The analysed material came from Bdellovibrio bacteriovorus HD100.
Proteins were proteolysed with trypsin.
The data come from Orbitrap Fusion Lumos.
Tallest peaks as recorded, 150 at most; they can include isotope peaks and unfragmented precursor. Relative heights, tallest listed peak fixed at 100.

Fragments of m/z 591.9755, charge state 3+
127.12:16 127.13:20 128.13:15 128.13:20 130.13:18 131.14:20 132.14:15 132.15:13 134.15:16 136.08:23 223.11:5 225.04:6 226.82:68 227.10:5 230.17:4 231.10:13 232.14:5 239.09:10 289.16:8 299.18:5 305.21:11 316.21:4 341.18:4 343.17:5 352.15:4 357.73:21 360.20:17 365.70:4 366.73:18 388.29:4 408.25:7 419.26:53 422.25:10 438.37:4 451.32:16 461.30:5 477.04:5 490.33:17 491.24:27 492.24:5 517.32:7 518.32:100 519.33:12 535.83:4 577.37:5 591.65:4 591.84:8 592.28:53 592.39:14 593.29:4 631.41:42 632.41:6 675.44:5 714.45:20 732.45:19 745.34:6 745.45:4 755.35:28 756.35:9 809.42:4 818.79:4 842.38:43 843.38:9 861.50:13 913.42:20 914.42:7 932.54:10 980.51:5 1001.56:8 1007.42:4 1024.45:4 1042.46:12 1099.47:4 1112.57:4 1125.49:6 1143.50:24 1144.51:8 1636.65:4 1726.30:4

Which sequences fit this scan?
1. (tmtpro)-NVITEASYTMAGGR - 0.99

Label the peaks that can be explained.
* 518.32 = b2
* 419.26 = b1
* 842.38 = y8
* 631.41 = b3
* 755.35 = y7
* 491.24 = y5
* 1143.50 = y11
* 136.08 = imm(Y)
* 913.42 = y9
* 127.13 = tag reporter
* 714.45 = b4-H2O
* 128.13 = tag reporter
* 131.14 = tag reporter
* 732.45 = b4
* 130.13 = tag reporter
* 490.33 = a2
* 360.20 = y4
* 134.15 = tag reporter
* 127.12 = tag reporter
* 128.13 = tag reporter
* 132.14 = tag reporter
* 132.15 = tag reporter
* 231.10 = TE internal
* 861.50 = b5
* 519.33 = b2+i
* 1042.46 = y10
* 305.21 = whole tag
* 932.54 = b6
* 756.35 = y7+i
* 843.38 = y8+i
* 289.16 = y3
* 1001.56 = b7-H2O
* 1144.51 = y11+i
* 914.42 = y9+i
* 1125.49 = y11-H2O
* 632.41 = b3+i
* 343.17 = y4-NH3
* 492.24 = y5+i
* 232.14 = y2
* 352.15 = SYT internal
* 1024.45 = y10-H2O

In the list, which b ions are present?
b1, b2, b3, b4, b5 and b6.

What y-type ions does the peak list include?
y2, y3, y4, y5, y7, y8, y9, y10 and y11.